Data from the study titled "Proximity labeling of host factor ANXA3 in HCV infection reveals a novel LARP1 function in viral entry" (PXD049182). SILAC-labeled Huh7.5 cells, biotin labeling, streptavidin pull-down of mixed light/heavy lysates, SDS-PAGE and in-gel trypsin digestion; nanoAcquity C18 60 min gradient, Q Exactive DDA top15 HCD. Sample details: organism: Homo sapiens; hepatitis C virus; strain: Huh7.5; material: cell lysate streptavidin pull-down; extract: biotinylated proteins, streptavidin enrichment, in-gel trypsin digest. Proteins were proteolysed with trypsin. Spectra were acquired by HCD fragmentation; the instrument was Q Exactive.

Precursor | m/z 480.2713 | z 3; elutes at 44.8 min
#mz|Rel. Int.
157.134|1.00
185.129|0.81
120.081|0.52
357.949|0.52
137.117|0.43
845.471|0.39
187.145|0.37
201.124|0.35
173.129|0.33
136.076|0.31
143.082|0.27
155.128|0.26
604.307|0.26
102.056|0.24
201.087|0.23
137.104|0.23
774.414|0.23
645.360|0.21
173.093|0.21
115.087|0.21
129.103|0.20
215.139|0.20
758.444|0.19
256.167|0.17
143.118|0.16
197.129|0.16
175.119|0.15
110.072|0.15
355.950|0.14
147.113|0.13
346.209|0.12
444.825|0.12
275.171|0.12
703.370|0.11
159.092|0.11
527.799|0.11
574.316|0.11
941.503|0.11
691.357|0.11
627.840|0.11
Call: LAAELNK[Label:13C(6)15N(2)]FM[Oxidation]LEK[Label:13C(6)15N(2)], probability 0.99
Theoretical neutral mass: 1437.7872 Da | Mass error: +3.4 ppm | Bond coverage: 6 of 11 | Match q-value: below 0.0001 | Protein: Propionyl-CoA carboxylase alpha chain, mitochondrial (PCCA, P05165) | Protein positions: 642-653 | Observed mass: 1437.792 Da | Residues the ladder does not order: L1-A2, N6-K7, F8-E11
Annotated peaks:
ion	m/z
imm E	102.06
imm F	120.08
y1-H2O	137.12
y1	155.13
a2	157.13
b2	185.13
b3	256.17
y8++	527.80
y10++	627.84
y5	691.36
y7	941.50